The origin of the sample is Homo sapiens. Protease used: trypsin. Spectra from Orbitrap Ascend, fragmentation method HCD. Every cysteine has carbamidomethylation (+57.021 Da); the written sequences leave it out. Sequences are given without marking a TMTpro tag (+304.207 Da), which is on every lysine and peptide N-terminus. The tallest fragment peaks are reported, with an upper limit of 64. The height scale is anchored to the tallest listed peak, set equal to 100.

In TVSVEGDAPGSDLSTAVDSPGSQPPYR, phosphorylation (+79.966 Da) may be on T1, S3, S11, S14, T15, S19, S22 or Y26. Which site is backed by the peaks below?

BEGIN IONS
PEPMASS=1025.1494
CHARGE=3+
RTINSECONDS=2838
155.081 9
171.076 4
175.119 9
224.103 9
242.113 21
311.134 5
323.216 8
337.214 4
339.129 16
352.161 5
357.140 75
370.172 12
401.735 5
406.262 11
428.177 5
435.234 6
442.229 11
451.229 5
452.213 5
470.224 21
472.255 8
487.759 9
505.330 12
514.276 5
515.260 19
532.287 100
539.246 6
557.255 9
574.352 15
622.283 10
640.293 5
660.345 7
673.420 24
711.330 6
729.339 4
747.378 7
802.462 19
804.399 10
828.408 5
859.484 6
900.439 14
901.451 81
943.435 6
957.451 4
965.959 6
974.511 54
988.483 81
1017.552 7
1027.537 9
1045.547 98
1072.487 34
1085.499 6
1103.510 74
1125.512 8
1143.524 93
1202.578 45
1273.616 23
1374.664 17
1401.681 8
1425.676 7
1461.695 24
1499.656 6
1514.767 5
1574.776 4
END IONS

Compatible with b1 at 406.262 and b2 at 505.330: S3. Not compatible: T1. b5 at 900.439, b7 at 1072.487 and b8 at 1143.524: consistent with S3, not with S11. The assignment to S3 agrees with b7 at 1072.487, b8 at 1143.524 and y14 at 1461.695, while the assignment to S14 does not. S3 bears the modification, and the peptide is TVS[+79.9663]VEGDAPGSDLSTAVDSPGSQPPYR.

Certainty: secure
Interpreted peaks: int. PG = 155.081, y1 = 175.119, int. PGS-H2O = 224.103, int. PGS = 242.113, int. PGSD = 357.140, int. PGSQ = 370.172, b1 = 406.262, y3 = 435.234, y8-H2O^2 = 442.229, y8^2 = 451.229, int. PGSDL = 470.224, b2 = 505.330, y4-H2O = 514.276, y4-NH3 = 515.260, y4 = 532.287, int. PGSDLS = 557.255, b3-H3PO4 = 574.352, y5 = 660.345, b4-H3PO4 = 673.420, y6 = 747.378, b5-H3PO4 = 802.462, y7 = 804.399, b6-H3PO4 = 859.484, b5 = 900.439, y8 = 901.451, b6 = 957.451, y19^2 = 965.959, b7-H3PO4 = 974.511, y9 = 988.483, b8-H3PO4 = 1045.547, b7 = 1072.487, y10-H2O = 1085.499, y10 = 1103.510, b8-H2O = 1125.512, b8 = 1143.524, y11 = 1202.578, y12 = 1273.616, y13 = 1374.664, b12-H3PO4 = 1401.681, y14 = 1461.695, b12 = 1499.656, b13-H3PO4 = 1514.767, y15 = 1574.776